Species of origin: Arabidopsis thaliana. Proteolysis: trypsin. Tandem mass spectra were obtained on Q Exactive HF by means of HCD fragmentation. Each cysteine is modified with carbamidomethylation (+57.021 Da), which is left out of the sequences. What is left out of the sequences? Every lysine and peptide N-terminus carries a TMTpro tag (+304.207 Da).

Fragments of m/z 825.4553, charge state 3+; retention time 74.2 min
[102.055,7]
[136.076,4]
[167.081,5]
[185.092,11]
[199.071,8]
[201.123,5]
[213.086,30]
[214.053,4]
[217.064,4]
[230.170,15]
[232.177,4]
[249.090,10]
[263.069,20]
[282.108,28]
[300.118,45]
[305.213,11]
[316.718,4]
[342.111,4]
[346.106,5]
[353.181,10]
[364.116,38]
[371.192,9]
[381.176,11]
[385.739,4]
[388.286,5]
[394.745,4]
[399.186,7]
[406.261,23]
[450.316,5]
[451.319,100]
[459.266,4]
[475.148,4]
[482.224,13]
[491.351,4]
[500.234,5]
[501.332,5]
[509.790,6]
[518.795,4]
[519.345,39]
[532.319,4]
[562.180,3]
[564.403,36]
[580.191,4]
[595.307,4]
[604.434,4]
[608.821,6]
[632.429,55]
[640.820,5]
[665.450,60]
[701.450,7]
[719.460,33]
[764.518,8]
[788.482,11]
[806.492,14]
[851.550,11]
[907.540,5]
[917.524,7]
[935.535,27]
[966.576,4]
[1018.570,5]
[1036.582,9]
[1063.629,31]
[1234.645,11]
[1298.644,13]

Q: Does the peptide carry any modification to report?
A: Yes, the peptide has oxidation on M8.

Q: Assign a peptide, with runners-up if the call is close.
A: TILSSETM[Oxidation]DIPDSVTIK
P(correct): 99%

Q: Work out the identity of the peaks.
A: y1 451.319, y3 665.450, b3 632.429, int(PDS) 300.118, b2 519.345, int(TM[Oxidation]D) 364.116, y2 564.403, b4 719.460, y7 1063.629, int(PD) 213.086, int(PDS-H2O) 282.108, b6 935.535, b1 406.261, int(M[Oxidation]D) 263.069, b5 806.492, b9 1298.644, b5-H2O 788.482, y5 851.550, int(PD-CO) 185.092, b9-CH4SO 1234.645, cleaved tag 305.213, int(TM[Oxidation]) 249.090, b7 1036.582, y4 764.518, b4-H2O 701.450, b6-H2O 917.524, immonium E 102.055, int(PDSV) 399.186, int(PDSVT) 500.234, b7-H2O 1018.570, int(TM[Oxidation]D-H2O) 346.106, a6 907.540, int(LS) 201.123, b2-H2O 501.332, a3 604.434, a2 491.351, y6 966.576, y7(2+) 532.319

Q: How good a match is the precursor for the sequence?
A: The calculated m/z is 825.4567, so the error is -1.7 ppm.